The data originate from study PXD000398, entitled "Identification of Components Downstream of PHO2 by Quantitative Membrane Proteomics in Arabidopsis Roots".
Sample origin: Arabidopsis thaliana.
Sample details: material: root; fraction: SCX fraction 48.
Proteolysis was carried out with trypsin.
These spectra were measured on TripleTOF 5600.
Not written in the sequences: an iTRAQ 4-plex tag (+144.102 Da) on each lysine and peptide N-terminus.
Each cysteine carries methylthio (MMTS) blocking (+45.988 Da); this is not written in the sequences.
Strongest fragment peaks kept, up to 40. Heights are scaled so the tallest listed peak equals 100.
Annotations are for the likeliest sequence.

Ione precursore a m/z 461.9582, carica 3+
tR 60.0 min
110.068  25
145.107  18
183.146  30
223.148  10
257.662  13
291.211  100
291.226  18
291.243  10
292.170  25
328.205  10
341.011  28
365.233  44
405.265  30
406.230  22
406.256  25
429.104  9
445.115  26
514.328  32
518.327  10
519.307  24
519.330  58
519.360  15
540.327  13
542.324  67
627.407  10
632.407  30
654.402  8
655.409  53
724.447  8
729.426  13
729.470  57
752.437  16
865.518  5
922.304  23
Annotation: y1 at 291.21, b3 at 542.32, y3 at 519.33, y5 at 729.47, b4 at 655.41, y5++ at 365.23, a3 at 514.33, b2 at 405.27, y4 at 632.41, b4++ at 328.21
Top hit: FLHLPIIDK
How sure: secure, 99%
PTMs: only the fixed ones
Formula: C62[13C]6H110N14[15N]2O14
Calculated mass: 1382.8529 Da
Explained intensity: 54%
Protein's organism: Arabidopsis thaliana
Order not fixed by the main ion series: F1-L2, I7-D8